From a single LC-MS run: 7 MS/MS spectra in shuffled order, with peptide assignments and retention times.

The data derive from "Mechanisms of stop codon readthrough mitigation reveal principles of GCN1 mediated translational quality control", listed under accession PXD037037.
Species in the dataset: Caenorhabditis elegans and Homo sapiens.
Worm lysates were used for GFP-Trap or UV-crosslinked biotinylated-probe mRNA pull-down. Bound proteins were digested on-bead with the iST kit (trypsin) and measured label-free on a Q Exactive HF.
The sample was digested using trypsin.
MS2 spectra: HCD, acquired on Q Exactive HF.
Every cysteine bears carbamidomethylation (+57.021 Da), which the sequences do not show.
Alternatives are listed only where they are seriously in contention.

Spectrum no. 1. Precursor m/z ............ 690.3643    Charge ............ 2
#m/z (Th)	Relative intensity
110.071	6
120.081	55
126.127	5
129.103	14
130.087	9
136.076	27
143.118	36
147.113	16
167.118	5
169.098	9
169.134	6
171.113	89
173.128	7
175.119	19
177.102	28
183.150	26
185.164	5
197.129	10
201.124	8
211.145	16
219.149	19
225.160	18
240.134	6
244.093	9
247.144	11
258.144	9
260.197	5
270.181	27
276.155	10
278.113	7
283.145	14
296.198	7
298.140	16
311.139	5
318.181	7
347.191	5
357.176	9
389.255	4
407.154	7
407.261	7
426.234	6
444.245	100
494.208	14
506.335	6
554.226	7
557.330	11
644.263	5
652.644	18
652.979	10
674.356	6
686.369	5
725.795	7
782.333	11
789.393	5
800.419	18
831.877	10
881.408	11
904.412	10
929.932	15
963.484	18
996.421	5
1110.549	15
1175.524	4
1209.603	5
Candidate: VAVFYNELPAEK - very high, 99%
Ion assignments: 147.113 = y1, 276.155 = y2, 347.191 = y3, 444.245 = y4, 557.330 = y5, 686.369 = y6, 800.419 = y7, 963.484 = y8, 1110.549 = y9, 1209.603 = y10, 171.113 = b2, 270.181 = b3, 129.103 = y1-H2O, 130.087 = y1-NH3, 258.144 = y2-H2O, 426.234 = y4-H2O, 143.118 = a2, 169.098 = internal-PA, 183.150 = internal-LP-CO, 211.145 = internal-LP, 219.149 = internal-VF-CO, 244.093 = internal-NE, 247.144 = internal-VF, 278.113 = internal-YN, 283.145 = internal-FY-CO, 298.140 = internal-PAE, 311.139 = internal-FY, 318.181 = internal-AVF, 357.176 = internal-NEL, 407.154 = internal-YNE, 554.226 = internal-FYNE, 120.081 = F immonium, 136.076 = Y immonium
Elution time: 105.6 minutes

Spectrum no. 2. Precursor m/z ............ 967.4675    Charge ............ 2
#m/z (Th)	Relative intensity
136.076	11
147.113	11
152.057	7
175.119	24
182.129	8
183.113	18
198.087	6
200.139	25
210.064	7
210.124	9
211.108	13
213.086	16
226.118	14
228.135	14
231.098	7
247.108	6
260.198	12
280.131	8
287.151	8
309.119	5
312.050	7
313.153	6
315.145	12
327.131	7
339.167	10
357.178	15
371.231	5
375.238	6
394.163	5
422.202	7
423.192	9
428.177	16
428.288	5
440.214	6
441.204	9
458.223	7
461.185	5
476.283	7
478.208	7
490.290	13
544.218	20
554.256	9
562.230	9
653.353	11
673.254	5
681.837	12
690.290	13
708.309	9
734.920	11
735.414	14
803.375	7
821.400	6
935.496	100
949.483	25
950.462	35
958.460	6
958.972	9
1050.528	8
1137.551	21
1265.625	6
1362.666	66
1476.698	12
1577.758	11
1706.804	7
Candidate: QVETNPQSDPSQFTTVR - very high, 99%
Ion assignments: 175.119 = y1, 375.238 = y3, 476.283 = y4, 935.496 = y8, 1050.528 = y9, 1137.551 = y10, 1265.625 = y11, 1362.666 = y12, 681.837 = y12 2+, 1476.698 = y13, 1577.758 = y14, 1706.804 = y15, 228.135 = b2, 357.178 = b3, 458.223 = b4, 210.124 = b2-H2O, 211.108 = b2-NH3, 339.167 = b3-H2O, 440.214 = b4-H2O, 441.204 = b4-NH3, 554.256 = b5-H2O, 200.139 = a2, 958.460 = precursor-H2O 2+, 213.086 = internal-DP, 226.118 = internal-PQ, 231.098 = internal-ET, 313.153 = internal-TNP, 428.177 = internal-PQSD
Elution time: 75.6 minutes

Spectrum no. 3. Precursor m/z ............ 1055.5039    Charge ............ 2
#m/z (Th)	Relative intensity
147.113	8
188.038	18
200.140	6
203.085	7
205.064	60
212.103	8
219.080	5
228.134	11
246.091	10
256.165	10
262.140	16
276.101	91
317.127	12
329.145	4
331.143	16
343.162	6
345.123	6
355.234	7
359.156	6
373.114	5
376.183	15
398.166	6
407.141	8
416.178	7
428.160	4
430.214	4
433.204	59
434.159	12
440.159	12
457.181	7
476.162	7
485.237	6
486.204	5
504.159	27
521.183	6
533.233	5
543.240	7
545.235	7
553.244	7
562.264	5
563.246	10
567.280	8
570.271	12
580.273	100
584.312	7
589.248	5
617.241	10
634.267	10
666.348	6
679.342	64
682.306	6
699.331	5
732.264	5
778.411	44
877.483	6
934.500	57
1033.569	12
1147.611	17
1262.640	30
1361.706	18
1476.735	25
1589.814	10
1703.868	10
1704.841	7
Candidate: GM[+15.9949]AMNLDVDNVGVVVFGNDK - very high, 99%
Ion assignments: 147.113 = y1, 262.140 = y2, 376.183 = y3, 433.204 = y4, 580.273 = y5, 679.342 = y6, 778.411 = y7, 877.483 = y8, 934.500 = y9, 1033.569 = y10, 1147.611 = y11, 1262.640 = y12, 1361.706 = y13, 1476.735 = y14, 1589.814 = y15, 1703.868 = y16, 205.064 = b2, 276.101 = b3, 407.141 = b4, 521.183 = b5, 634.267 = b6, 359.156 = y3-NH3, 416.178 = y4-NH3, 562.264 = y5-H2O, 563.246 = y5-NH3, 212.103 = b3-CH4SO, 504.159 = b5-NH3, 570.271 = b6-CH4SO, 617.241 = b6-NH3, 732.264 = b7-NH3, 200.140 = internal-NL-CO, 203.085 = internal-AM, 219.080 = internal-M[+15.9949]A, 228.134 = internal-NL, 246.091 = internal-MN, 256.165 = internal-VGV, 317.127 = internal-AMN, 329.145 = internal-VDN, 343.162 = internal-NLD, 355.234 = internal-VGVV, 430.214 = internal-AMNL
Elution time: 141.5 minutes

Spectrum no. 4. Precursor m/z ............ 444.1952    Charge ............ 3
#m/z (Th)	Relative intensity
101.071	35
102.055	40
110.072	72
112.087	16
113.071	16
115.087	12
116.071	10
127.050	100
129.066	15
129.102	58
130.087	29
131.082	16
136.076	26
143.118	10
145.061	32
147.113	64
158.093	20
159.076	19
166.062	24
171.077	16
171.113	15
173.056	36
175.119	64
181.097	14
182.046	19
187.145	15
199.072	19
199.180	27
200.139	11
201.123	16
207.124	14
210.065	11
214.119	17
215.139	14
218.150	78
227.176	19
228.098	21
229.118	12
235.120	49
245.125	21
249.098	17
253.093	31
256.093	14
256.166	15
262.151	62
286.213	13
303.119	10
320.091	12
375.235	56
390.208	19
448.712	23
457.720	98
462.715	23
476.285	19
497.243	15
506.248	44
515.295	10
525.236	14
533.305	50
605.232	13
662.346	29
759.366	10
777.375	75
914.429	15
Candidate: GDM[+15.9949]PHDEGTLSR - very high, 99%
Ion assignments: 175.119 = y1, 262.151 = y2, 375.235 = y3, 476.285 = y4, 533.305 = y5, 662.346 = y6, 777.375 = y7, 914.429 = y8, 457.720 = y8 2+, 506.248 = y9 2+, 173.056 = b2, 320.091 = b3, 158.093 = y1-NH3, 245.125 = y2-NH3, 515.295 = y5-H2O, 759.366 = y7-H2O, 448.712 = y8-H2O 2+, 497.243 = y9-H2O 2+, 256.093 = b3-CH4SO, 605.232 = b6-CH4SO, 145.061 = a2, 131.082 = internal-GT-CO, 159.076 = internal-GT, 187.145 = internal-TL-CO, 201.123 = internal-LS, 207.124 = internal-PH-CO, 215.139 = internal-TL, 235.120 = internal-PH, 253.093 = internal-HD, 102.055 = E immonium, 110.072 = H immonium, 112.087 = R-NH3 immonium
Elution time: 19.7 minutes

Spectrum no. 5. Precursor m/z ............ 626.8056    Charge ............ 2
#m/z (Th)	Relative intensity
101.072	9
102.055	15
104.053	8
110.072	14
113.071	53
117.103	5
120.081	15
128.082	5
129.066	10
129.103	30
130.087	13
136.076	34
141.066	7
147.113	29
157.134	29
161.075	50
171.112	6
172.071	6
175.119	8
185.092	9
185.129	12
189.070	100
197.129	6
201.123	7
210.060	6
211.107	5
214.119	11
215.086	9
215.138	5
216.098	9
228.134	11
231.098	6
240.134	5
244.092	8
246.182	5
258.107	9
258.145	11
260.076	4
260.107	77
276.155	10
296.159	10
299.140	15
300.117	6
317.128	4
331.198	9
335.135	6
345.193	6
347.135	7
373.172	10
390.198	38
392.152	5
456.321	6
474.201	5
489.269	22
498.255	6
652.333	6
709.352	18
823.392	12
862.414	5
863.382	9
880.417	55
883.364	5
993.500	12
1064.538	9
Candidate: GMALGNGYVNEK - very high, 99%
Ion assignments: 147.113 = y1, 276.155 = y2, 390.198 = y3, 489.269 = y4, 652.333 = y5, 709.352 = y6, 823.392 = y7, 880.417 = y8, 993.500 = y9, 1064.538 = y10, 189.070 = b2, 260.107 = b3, 129.103 = y1-H2O, 130.087 = y1-NH3, 258.145 = y2-H2O, 373.172 = y3-NH3, 862.414 = y8-H2O, 863.382 = y8-NH3, 161.075 = a2, 157.134 = internal-AL-CO, 171.112 = internal-LG, 172.071 = internal-GN, 185.129 = internal-AL, 214.119 = internal-VN, 216.098 = internal-NE-CO, 244.092 = internal-NE, 335.135 = internal-NGY, 102.055 = E immonium, 104.053 = M immonium, 136.076 = Y immonium
Elution time: 65.9 minutes

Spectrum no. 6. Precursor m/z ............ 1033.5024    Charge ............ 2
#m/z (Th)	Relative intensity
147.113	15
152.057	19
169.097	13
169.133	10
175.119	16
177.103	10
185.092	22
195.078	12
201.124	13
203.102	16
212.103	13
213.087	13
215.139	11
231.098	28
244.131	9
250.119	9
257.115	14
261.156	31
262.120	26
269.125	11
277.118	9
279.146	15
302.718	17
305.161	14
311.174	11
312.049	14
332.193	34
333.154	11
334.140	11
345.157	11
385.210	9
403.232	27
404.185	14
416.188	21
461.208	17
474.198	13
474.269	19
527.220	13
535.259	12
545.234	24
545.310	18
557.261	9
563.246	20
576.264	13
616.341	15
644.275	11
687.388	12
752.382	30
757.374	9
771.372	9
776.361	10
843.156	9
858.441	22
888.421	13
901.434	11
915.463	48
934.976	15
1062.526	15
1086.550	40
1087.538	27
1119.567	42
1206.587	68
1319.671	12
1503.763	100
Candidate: TEFGGAPSLSGFGGNAAAAAANK - very high, 99%
Ion assignments: 147.113 = y1, 261.156 = y2, 332.193 = y3, 403.232 = y4, 474.269 = y5, 545.310 = y6, 616.341 = y7, 687.388 = y8, 858.441 = y10, 915.463 = y11, 1062.526 = y12, 1119.567 = y13, 1206.587 = y14, 1319.671 = y15, 1503.763 = y17, 752.382 = y17 2+, 231.098 = b2, 563.246 = b6, 244.131 = y2-NH3, 213.087 = b2-H2O, 474.198 = b5-H2O, 545.234 = b6-H2O, 203.102 = a2, 169.097 = internal-AP, 185.092 = internal-PS, 201.124 = internal-SL, 262.120 = internal-FGG, 277.118 = internal-EF, 333.154 = internal-FGGA, 334.140 = internal-EFG, 385.210 = internal-PSLS
Elution time: 114.3 minutes

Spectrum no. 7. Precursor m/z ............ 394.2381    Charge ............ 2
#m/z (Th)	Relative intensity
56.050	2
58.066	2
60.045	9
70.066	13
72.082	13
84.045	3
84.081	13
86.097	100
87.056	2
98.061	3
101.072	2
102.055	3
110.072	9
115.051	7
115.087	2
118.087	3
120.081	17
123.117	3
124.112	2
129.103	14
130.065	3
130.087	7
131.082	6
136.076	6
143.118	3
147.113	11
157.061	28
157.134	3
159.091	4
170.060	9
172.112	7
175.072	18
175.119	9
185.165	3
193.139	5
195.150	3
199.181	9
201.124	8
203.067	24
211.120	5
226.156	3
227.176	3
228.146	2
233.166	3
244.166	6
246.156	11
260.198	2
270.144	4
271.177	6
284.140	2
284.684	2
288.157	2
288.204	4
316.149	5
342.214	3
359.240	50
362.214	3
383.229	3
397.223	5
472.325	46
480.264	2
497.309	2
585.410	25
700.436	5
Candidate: SDLIARL - high, 95%
Ion assignments: 288.204 = y2, 359.240 = y3, 472.325 = y4, 585.410 = y5, 700.436 = y6, 203.067 = b2, 316.149 = b3, 271.177 = y2-NH3, 342.214 = y3-NH3, 60.045 = a1, 175.072 = a2, 288.157 = a3, 199.181 = internal-LI-CO, 227.176 = internal-LI, 228.146 = internal-AR, 86.097 = L/I immonium
Elution time: 89.8 minutes